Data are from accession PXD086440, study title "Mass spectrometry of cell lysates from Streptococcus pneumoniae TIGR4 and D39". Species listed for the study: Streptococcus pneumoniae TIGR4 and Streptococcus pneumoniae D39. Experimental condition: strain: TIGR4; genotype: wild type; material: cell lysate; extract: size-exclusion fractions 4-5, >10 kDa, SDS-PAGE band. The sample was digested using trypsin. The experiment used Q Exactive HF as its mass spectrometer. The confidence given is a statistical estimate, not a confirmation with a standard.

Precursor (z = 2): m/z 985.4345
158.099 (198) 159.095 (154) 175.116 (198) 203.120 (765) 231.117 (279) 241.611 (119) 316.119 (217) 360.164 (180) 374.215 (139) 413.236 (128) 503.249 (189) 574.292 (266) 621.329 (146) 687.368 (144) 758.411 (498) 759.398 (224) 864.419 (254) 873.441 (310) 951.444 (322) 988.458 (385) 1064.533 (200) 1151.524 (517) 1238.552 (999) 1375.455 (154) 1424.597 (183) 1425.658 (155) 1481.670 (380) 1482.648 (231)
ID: MVEEGWSYDDALAEAQR (near certain, 99%)
Precursor error: +1.1 ppm; Explained intensity: 66%; Bonds covered: 13 of 16; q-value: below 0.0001; Taxon: Streptococcus pneumoniae; Residues whose order the peaks leave open: M1-V2, G5-W6, A15-Q16
Peak labels: 175.116 y1 | 374.215 y3 | 503.249 y4 | 574.292 y5 | 687.368 y6 | 758.411 y7 | 873.441 y8 | 988.458 y9 | 1151.524 y10 | 1238.552 y11 | 1481.670 y13 | 231.117 b2 | 360.164 b3 | 203.120 a2